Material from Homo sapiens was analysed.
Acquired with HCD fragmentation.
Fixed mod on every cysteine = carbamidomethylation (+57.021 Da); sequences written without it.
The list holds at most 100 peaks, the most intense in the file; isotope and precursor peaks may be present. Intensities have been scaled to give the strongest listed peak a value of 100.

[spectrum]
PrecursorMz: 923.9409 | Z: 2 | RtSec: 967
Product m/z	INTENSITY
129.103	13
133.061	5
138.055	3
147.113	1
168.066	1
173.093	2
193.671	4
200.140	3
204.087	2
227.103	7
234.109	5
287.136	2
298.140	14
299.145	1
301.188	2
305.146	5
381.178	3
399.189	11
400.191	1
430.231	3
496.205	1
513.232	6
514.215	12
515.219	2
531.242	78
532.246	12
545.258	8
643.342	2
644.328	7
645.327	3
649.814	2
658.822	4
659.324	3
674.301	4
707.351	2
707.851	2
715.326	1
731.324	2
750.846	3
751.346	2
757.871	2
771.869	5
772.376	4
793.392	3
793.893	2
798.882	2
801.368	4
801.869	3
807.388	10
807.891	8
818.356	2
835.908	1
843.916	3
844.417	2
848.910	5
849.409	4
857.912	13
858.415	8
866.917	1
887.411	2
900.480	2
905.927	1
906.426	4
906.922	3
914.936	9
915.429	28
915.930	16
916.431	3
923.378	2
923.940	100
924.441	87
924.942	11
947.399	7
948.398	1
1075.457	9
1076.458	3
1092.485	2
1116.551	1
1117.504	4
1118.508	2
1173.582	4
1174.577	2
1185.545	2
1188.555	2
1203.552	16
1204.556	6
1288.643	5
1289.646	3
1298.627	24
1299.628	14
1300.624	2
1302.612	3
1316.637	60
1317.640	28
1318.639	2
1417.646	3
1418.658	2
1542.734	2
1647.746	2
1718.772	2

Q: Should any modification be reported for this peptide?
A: No, there is none to report.

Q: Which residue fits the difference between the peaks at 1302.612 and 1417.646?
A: The gap amounts to 115.034; the matching residue is aspartate (D) at residue mass 115.027.

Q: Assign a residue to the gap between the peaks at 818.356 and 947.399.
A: The residue mass of glutamate (E) is 129.043, which matches the gap of 129.043.

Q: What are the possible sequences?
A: KATEDEGSEQKIPEATN (0.99)

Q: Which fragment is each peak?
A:
133.061: y1
173.093: int. AT
200.140: b2
227.103: int. PE
234.109: y2
287.136: y3-H2O
298.140: int. PEA
299.145: int. PEA isotope
301.188: b3
305.146: y3
399.189: int. PEAT
400.191: int. PEAT isotope
430.231: b4
513.232: y5-H2O
514.215: y5-NH3
515.219: y5-NH3 isotope
531.242: y5
532.246: y5 isotope
545.258: b5
644.328: y6
645.327: y6 isotope
649.814: b12-H2O^2
658.822: b12^2
659.324: b12^2 isotope
674.301: b6
707.351: b13^2
707.851: b13^2 isotope
731.324: b7
771.869: b14^2
772.376: b14^2 isotope
798.882: b15-NH3^2
807.388: b15^2
807.891: b15^2 isotope
818.356: b8
848.910: b16-H2O^2
849.409: b16-H2O^2 isotope
857.912: b16^2
858.415: b16^2 isotope
900.480: y8
914.936: prec-H2O^2
915.429: prec-NH3^2
915.930: prec-NH3^2 isotope
916.431: prec-NH3^2 2nd isotope
923.940: prec^2
924.441: prec^2 isotope
924.942: prec^2 2nd isotope
947.399: b9
948.398: b9 isotope
1075.457: b10
1076.458: b10 isotope
1116.551: y10
1173.582: y11
1174.577: y11 isotope
1185.545: b11-H2O
1203.552: b11
1204.556: b11 isotope
1288.643: a12
1289.646: a12 isotope
1298.627: b12-H2O
1299.628: b12-H2O isotope
1300.624: b12-H2O 2nd isotope
1302.612: y12
1316.637: b12
1317.640: b12 isotope
1318.639: b12 2nd isotope
1417.646: y13
1418.658: y13 isotope
1542.734: b14
1647.746: y15
1718.772: y16

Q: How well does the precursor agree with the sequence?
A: Theory gives m/z 923.9369; the error is then +4.3 ppm.

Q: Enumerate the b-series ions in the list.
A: b2, b3, b4, b5, b6, b7, b8, b9, b10, b11, b12, b13, b14, b15 and b16.

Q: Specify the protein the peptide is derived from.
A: Antithrombin-III (SERPINC1, P01008), residues 61 to 77.